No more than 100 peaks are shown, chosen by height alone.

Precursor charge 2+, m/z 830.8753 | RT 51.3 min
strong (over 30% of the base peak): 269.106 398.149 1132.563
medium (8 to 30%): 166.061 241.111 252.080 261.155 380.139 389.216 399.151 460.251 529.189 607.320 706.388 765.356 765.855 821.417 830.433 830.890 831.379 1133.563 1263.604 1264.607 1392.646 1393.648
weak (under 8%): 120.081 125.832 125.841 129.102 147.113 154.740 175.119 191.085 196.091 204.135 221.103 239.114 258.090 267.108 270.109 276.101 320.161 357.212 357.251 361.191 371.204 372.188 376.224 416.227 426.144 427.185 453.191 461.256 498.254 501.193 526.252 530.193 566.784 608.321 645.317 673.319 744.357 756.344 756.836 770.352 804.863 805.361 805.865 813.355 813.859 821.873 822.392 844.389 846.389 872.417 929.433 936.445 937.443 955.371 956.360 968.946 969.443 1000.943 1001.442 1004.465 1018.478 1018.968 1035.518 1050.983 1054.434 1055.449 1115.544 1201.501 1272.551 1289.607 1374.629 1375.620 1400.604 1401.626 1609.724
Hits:
#1 MHEMPVDDVFAQGGK [confident]
PTMs: none; Chemical formula: C71H109N19O23S2; Theoretical neutral mass: 1659.7385 Da; Explained intensity: 75%; Protein: Amino acid/amide ABC transporter substrate-binding protein, HAAT family (Pden_1717, A1B2S0); Residues: 332-346; Protein's organism: Paracoccus denitrificans; Precursor neutral mass: 1659.736 Da; Residues whose order the peaks leave open: none
Marked peaks: immonium F at 120.081, y1-18 at 129.102, y1 at 147.113, y2 at 204.135, int. HE-28 at 239.114, a2 at 241.111, y3 at 261.155, int. HE at 267.108, b2 at 269.106, b2 13C at 270.109, y4-18 at 371.204, y4-17 at 372.188, b3-18 at 380.139, y4 at 389.216, b3 at 398.149, b3 13C at 399.151, int. PVDD at 427.185, y5 at 460.251, y5 13C at 461.256, a4 at 501.193, int. PVDDV at 526.252, b4 at 529.189, b4 13C at 530.193, y11(2+) at 566.784, y6 at 607.320, y6 13C at 608.321, int. PVDDVF at 673.319, y7 at 706.388, y14-18(2+) at 756.344, y14-17(2+) at 756.836, y14(2+) at 765.356, y14(2+) 13C at 765.855, y8 at 821.417, precursor-18(2+) at 821.873, y9 at 936.445, y9 13C at 937.443, b8 at 955.371, y10-17 at 1018.478, y10 at 1035.518, b9 at 1054.434, y11-17 at 1115.544, y11 at 1132.563, y11 13C at 1133.563, b10 at 1201.501, y12 at 1263.604, y12 13C at 1264.607, y13-18 at 1374.629, y13 at 1392.646, y13 13C at 1393.648, b12 at 1400.604

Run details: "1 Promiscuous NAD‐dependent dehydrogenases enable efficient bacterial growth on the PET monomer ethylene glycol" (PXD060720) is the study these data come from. The sample comes from Paracoccus denitrificans SD1. The sample: material: cells. Digestion enzyme: trypsin. Spectra were recorded on Orbitrap Exploris 480 using HCD fragmentation.